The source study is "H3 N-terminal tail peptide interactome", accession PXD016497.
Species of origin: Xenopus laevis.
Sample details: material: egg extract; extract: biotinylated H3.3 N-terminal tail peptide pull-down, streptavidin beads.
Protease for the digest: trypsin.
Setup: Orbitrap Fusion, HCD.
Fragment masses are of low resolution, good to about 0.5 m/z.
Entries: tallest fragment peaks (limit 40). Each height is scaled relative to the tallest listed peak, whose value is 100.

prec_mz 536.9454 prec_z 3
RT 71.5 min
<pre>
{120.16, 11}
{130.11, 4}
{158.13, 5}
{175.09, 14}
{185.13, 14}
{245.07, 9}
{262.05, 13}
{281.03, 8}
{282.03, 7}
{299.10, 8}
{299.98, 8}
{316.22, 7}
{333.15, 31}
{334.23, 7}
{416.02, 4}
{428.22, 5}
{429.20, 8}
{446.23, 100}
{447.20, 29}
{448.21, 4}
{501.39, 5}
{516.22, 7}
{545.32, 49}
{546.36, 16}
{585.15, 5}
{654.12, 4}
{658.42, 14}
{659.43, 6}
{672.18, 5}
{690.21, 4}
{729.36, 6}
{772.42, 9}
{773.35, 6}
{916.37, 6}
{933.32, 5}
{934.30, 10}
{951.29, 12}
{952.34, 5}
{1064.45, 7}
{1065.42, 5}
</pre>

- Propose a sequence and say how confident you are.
  LGTDESSFNLVLASR - near certain

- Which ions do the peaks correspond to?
  m/z 175.09: y1
m/z 262.05: y2
m/z 333.15: y3
m/z 446.23: y4
m/z 545.32: y5
m/z 658.42: y6
m/z 772.42: y7
m/z 516.22: b5
m/z 690.21: b7
m/z 951.29: b9
m/z 1064.45: b10
m/z 245.07: y2-NH3
m/z 316.22: y3-NH3
m/z 428.22: y4-H2O
m/z 429.20: y4-NH3
m/z 585.15: b6-H2O
m/z 672.18: b7-H2O
m/z 933.32: b9-H2O
m/z 934.30: b9-NH3
m/z 120.16: immonium F
m/z 447.20: y4 iso1
m/z 546.36: y5 iso1
m/z 659.43: y6 iso1
m/z 773.35: y7 iso1
m/z 952.34: b9 iso1
m/z 1065.42: b10 iso1

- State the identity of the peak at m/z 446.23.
  The signal at m/z 446.23 is annotated y4: the last 4 residues (LASR), charge 1+.